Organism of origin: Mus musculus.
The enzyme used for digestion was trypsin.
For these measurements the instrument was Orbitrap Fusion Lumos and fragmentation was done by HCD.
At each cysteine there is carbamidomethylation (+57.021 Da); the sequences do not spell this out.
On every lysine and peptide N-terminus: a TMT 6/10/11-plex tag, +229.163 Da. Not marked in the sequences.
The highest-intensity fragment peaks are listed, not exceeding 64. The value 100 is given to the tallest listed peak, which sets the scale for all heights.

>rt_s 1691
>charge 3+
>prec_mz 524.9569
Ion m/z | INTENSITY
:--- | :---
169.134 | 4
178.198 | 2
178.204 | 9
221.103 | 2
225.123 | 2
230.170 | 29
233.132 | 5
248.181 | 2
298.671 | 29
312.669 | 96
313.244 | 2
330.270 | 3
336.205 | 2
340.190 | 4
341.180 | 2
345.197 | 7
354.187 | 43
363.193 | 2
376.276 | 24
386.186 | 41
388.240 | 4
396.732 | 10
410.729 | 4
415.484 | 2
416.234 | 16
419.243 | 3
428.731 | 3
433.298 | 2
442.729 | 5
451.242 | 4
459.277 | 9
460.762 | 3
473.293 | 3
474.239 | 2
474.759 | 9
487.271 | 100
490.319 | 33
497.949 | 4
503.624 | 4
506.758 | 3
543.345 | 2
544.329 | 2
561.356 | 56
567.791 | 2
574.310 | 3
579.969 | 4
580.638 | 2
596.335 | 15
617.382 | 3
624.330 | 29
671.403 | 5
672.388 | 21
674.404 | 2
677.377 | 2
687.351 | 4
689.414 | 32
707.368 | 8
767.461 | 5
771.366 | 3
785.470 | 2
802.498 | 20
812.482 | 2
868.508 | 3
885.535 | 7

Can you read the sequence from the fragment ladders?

Neutral mass 1571.849 Da (precursor m/z 524.9569, 3+).

The y series is read from the C-terminus and starts from water plus a proton (19.018):
y1 376.276: +357.258 = K(+229.16)
y2 490.319: +114.043 = N
y3 561.356: +71.037 = A
y4 689.414: +128.058 = Q
y5 802.498: +113.084 = L/I
Interval from the last y ion to the full peptide (MH+): 770.36 = a stretch that the mass alone does not identify

b series | from N-terminus | start H+ (1.007):
b1 345.197: +344.190 = D with the terminal +229.16
b2 416.234: +71.037 = A
b3 487.271: +71.037 = A
b4 624.330: +137.059 = H
b5 771.366: +147.036 = M(+15.99)

The matching sequence is DAAHM[+15.9949]LQANK, which has a calculated mass of 1571.850 Da. Note that the steps do not separate L from I.

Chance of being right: 99%
Labelled peaks: 376.28 = y1; 490.32 = y2; 561.36 = y3; 689.41 = y4; 802.50 = y5; 345.20 = b1; 416.23 = b2; 487.27 = b3; 624.33 = b4; 312.67 = b4++; 771.37 = b5; 386.19 = b5++; 442.73 = b6++; 506.76 = b7++; 473.29 = y2-NH3; 543.35 = y3-H2O; 544.33 = y3-NH3; 671.40 = y4-H2O; 672.39 = y4-NH3; 785.47 = y5-NH3; 885.54 = y6-CH4SO; 707.37 = b5-CH4SO; 388.24 = a2; 459.28 = a3; 596.34 = a4; 503.62 = p-CH4SO+++; 230.17 = cleaved tag